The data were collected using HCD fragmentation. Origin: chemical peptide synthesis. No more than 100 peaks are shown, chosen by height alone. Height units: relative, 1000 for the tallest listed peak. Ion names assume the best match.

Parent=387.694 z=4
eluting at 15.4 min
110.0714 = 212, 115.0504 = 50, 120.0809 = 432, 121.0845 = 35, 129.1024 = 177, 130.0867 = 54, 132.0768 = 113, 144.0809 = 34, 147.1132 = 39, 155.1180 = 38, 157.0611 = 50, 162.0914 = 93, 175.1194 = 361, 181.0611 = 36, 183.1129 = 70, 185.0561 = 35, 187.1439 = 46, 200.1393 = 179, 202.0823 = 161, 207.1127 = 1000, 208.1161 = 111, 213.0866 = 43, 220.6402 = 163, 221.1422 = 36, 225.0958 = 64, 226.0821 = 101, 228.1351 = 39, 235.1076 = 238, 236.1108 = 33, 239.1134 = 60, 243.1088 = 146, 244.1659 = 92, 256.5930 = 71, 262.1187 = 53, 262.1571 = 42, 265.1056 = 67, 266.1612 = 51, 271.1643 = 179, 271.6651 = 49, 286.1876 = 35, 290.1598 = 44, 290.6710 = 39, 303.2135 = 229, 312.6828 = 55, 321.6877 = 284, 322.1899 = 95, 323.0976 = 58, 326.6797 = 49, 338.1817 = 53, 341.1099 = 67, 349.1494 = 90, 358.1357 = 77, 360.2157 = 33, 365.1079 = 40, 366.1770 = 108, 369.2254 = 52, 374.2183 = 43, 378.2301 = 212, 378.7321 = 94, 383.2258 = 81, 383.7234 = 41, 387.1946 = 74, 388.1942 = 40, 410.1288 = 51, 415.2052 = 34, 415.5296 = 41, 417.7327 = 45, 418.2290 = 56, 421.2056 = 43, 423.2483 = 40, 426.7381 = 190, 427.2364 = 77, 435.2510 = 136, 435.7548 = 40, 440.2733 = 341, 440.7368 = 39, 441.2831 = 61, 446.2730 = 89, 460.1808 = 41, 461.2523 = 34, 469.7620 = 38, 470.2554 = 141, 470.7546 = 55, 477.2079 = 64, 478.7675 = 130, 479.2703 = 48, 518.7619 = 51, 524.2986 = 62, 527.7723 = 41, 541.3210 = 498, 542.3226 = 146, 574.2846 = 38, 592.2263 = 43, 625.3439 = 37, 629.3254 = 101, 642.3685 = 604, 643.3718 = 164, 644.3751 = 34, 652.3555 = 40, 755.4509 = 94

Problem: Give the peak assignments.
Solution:
y1	175.1194
y2	303.2135
y3	440.2733
y3^2	220.6402
y4	541.3210
y4^2	271.1643
y5	642.3685
y5^2	321.6877
y6	755.4509
y6^2	378.2301
y7^2	435.2510
y8^2	478.7675
b2	235.1076
b3	349.1494
b4	477.2079
y2-17	286.1876
y3-17	423.2483
y4-17	524.2986
y4-18^2	262.1571
y5-17	625.3439
y5-18^2	312.6828
y6-18^2	369.2254
y7-17^2	426.7381
y8-18^2	469.7620
y8-17^2	470.2554
y9-17^2	527.7723
b4-17	460.1808
a2	207.1127
NL-28 internal	200.1393
SN internal	202.0823
NL internal	228.1351
TH internal	239.1134
NQ internal	243.1088
FN internal	262.1187
HK internal	266.1612
NQD internal	358.1357
imm(H)	110.0714
imm(F)	120.0809
imm(F)+i	121.0845
a2+i	208.1161
y3^2+i	221.1422
b2+i	236.1108
y4^2+i	271.6651
y5^2+i	322.1899
y6^2+i	378.7321
y7-17^2+i	427.2364
y7^2+i	435.7548
y8-17^2+i	470.7546
y8^2+i	479.2703
y4+i	542.3226
y5+i	643.3718
y5+2i	644.3751

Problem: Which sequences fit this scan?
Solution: {"SFNQDSNLTTHKR": 0.99}